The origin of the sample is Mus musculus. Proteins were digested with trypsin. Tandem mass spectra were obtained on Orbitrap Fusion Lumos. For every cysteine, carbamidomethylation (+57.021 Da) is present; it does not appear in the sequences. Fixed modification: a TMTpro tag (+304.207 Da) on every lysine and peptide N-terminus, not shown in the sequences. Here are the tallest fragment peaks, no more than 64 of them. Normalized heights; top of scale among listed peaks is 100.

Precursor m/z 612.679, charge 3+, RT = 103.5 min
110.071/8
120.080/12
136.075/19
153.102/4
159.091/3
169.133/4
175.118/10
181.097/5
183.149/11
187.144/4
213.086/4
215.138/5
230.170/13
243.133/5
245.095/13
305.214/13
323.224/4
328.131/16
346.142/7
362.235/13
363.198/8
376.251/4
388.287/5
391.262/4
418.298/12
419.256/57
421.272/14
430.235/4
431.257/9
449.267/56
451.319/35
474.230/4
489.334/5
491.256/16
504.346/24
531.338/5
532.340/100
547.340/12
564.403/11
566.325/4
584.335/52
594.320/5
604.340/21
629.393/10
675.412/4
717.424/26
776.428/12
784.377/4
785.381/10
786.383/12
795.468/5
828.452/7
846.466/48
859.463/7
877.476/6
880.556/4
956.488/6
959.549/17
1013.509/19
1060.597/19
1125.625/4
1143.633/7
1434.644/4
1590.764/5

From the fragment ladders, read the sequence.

Neutral mass 1835.015 Da (precursor m/z 612.679, 3+).

y ladder, starting at 19.018 for water plus a proton, read from the C-terminus:
y1 175.118: +156.100 = R
y3 363.198: +188.080 = a gap that may be G + M, or S + T (this step gives no order)
y4 491.256: +128.058 = Q
y5 604.340: +113.084 = L/I
y6 717.424: +113.084 = L/I
y7 846.466: +129.042 = E
y8 959.549: +113.083 = L/I
y9 1060.597: +101.048 = T
Delta (MH+ - last y): 775.43 = a gap of unknown composition

b series, N-terminal end first, starting from the mass of a proton (1.007):
b1 419.256: +418.249 = N with the terminal +304.21
b2 532.340: +113.084 = L/I
b3 629.393: +97.053 = P
b4 776.428: +147.035 = M(+15.99)
b5 877.476: +101.048 = T

Together the steps give NLPM[Oxidation]TLELLQ<gap 188.080>R, with each open stretch written as its mass. L stands for leucine or isoleucine, which have the same mass.

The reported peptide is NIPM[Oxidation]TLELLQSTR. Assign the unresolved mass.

The gap of 188.080 is ST, calculated 188.080.
Calculated mass 1835.015 Da; observed 1835.015 Da.

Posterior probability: 0.99
Identified fragments: 175.118 = y1+; 363.198 = y3+; 491.256 = y4+; 604.340 = y5+; 717.424 = y6+; 846.466 = y7+; 959.549 = y8+; 1060.597 = y9+; 419.256 = b1+; 532.340 = b2+; 629.393 = b3+; 776.428 = b4+; 877.476 = b5+; 474.230 = y4-NH3+; 828.452 = y7-H2O+; 1143.633 = y10-CH4SO+; 859.463 = b5-H2O+; 391.262 = a1+; 504.346 = a2+; 187.144 = int. TL-CO; 215.138 = int. TL; 243.133 = int. LE; 245.095 = int. PM[Oxidation]; 328.131 = int. PM[Oxidation]T-H2O; 346.142 = int. PM[Oxidation]T; 305.214 = cleaved tag